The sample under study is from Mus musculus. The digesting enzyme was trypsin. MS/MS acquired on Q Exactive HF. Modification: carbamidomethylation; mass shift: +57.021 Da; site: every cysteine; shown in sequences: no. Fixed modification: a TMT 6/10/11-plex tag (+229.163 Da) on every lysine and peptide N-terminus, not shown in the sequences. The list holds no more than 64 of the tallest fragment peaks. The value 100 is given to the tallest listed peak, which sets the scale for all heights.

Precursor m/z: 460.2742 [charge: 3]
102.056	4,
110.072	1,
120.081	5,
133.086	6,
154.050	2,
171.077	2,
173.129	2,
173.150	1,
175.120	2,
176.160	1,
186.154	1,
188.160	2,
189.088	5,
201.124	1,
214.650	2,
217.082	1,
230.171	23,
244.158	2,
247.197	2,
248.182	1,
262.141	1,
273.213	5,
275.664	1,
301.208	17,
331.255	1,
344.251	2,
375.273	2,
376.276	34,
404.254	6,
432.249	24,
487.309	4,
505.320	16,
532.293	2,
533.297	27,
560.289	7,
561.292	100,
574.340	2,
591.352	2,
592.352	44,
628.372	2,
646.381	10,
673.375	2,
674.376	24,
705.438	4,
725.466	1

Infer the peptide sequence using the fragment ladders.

Precursor m/z = 460.2742, charge = 3+, neutral mass = 1377.801 Da.

For the y series, read from the C-terminus and start from water plus a proton (19.018):
y1 376.276: +357.258 = K(+229.16)
y2 505.320: +129.044 = E
y3 592.352: +87.032 = S
y4 705.438: +113.086 = L/I
Last y ion to whole peptide (MH+): 673.37 = a stretch that the mass alone does not identify

In the b series, reading runs from the N-terminus and begins at a proton (1.007):
b1 301.208: +300.201 = A with the terminal +229.16
b2 432.249: +131.041 = M
b3 561.292: +129.043 = E
b4 674.376: +113.084 = L/I

Peptide: AMEIISEK | calculated mass: 1377.794 Da. Telling L from I takes more than these masses.

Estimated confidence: 99%
Peak labels:
b3	561.292
y3	592.352
y1	376.276
a3	533.297
b2	432.249
b4	674.376
cleaved tag	230.171
b1	301.208
y2	505.320
a4	646.381
a2	404.254
int(SE-CO)	189.088
a1	273.213
y4	705.438
E immonium	102.056
y2-H2O	487.309
y3-H2O	574.340
y2-H2O^2	244.158
int(IS-CO)	173.129
int(SE)	217.082
int(IS)	201.124